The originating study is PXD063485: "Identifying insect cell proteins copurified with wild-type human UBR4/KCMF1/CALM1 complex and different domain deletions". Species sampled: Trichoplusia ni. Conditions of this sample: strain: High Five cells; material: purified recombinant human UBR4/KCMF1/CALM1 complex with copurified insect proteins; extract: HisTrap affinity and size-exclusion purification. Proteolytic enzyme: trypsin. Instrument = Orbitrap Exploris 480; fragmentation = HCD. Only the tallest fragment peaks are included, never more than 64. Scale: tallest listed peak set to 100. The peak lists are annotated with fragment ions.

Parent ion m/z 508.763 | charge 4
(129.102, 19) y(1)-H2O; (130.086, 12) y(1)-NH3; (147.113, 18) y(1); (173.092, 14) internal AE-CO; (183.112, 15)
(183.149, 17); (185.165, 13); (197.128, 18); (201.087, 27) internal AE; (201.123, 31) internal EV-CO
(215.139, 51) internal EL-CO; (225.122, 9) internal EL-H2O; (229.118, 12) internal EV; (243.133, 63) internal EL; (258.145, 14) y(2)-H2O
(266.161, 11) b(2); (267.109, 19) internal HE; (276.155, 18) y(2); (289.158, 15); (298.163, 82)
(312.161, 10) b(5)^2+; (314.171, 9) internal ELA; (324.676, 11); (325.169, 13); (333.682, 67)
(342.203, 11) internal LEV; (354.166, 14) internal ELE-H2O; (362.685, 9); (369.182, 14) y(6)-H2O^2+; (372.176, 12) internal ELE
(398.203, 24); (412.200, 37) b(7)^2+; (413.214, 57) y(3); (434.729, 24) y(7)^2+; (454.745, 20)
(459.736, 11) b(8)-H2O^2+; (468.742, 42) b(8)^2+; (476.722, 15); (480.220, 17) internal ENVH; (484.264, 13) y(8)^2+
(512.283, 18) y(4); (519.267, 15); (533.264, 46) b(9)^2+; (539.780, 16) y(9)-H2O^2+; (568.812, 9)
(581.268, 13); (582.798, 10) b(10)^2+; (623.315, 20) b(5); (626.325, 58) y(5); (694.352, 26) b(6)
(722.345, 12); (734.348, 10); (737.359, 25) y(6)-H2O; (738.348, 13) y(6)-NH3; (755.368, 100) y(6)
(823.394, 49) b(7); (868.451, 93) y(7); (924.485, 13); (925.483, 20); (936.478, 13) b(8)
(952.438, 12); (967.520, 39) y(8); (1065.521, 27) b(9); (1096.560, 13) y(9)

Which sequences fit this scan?
HKDELAELEVLENVHEK
Chance of being right: 99%

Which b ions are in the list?
b2, b5, b6, b7, b8, b9 and b10.